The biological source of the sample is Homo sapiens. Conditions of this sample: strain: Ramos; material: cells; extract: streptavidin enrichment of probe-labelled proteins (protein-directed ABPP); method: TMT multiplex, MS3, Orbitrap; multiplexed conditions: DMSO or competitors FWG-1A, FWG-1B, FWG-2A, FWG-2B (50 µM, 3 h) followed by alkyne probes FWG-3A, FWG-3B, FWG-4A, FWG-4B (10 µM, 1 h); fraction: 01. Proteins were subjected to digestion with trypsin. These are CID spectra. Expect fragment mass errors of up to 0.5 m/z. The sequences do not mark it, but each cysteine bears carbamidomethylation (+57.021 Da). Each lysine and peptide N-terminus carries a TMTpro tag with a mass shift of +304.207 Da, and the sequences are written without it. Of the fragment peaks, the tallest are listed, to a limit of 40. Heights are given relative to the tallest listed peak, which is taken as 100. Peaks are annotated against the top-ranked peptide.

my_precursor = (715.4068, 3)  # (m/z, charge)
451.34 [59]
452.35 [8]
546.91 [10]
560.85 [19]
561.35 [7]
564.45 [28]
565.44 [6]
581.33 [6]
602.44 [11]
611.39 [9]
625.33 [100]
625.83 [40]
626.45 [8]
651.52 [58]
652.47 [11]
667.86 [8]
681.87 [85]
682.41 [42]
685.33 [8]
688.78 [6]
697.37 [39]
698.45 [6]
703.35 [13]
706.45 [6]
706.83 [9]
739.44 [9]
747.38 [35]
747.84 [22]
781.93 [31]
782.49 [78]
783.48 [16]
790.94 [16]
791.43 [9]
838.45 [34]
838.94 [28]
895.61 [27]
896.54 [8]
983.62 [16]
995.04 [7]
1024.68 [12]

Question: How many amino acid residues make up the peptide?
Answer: Its length is 13 residues.

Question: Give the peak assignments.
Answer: y1 at 451.34 | b7++ at 560.85 | y2 at 564.45 | y2 isotope at 565.44 | y7++ at 581.33 | b8++ at 625.33 | y3 at 651.52 | y3 isotope at 652.47 | b9++ at 681.87 | y9++ at 703.35 | b4 at 739.44 | b10++ at 747.38 | b11-H2O++ at 781.93 | y4 at 782.49 | y4 isotope at 783.48 | b11++ at 790.94 | y5 at 895.61 | y5 isotope at 896.54 | b6 at 983.62 | y6 at 1024.68

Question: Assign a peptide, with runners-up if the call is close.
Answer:
* FVSTPFHEIMSLK | 99%

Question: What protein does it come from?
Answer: Mitotic checkpoint serine/threonine-protein kinase BUB1 beta (BUB1B, O60566), residues 617 to 629.